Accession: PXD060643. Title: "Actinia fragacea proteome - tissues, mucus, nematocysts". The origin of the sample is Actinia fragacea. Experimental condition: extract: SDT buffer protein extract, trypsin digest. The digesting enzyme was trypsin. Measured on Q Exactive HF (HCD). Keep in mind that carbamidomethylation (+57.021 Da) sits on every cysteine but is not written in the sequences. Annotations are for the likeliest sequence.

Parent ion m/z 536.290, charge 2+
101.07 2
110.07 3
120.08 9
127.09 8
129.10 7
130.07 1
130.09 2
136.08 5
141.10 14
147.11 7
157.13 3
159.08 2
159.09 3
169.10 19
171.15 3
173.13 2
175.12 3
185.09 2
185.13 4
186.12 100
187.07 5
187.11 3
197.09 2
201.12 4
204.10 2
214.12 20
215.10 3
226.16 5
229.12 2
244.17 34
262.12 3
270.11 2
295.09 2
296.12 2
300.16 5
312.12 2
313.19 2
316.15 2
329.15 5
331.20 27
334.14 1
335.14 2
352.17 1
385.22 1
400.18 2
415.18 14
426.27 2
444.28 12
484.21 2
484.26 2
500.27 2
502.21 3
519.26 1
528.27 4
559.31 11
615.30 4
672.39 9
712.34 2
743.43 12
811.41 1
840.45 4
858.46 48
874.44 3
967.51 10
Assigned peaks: y1+ +K at 147.11 | y2+ +P at 244.17 | y3+ +S at 331.20 | y4+ +I at 444.28 | y5+ +D at 559.31 | y6+ +L at 672.39 | y7+ +A at 743.43 | y8+ +D at 858.46 | b2+ +NV at 214.12 | b3+ +D at 329.15 | b4+ +A at 400.18 | y1-H2O+ at 129.10 | y1-NH3+ at 130.09 | y2-H2O+ at 226.16 | y3-H2O+ at 313.19 | y4-H2O+ at 426.27 | y8-H2O+ at 840.45 | b2-NH3+ at 197.09 | b3-NH3+ at 312.12 | a2+ at 186.12 | internal AL-CO at 157.13 | internal DA-CO at 159.08 | internal IS-CO at 173.13 | internal SP at 185.09 | internal AL at 185.13 | internal DA at 187.07 | internal VD-CO at 187.11 | internal IS at 201.12 | internal VD at 215.10 | internal LD at 229.12 | internal DAL at 300.16 | internal DIS at 316.15 | internal DALD at 415.18
Peptide call: NVDALDISPK (prob. 99%)
Modifications: none
Chemical formula: C46H78N12O17
Theoretical neutral mass: 1070.5608 Da
Explained intensity: 75%
Backbone bonds with an ion: 8 of 9
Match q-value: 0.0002
Source protein: Methyltransferase-like protein 27 (LOC116301139, A0A6P8IHB2)
Position in protein: 90-99
Order taken from the database: N1-V2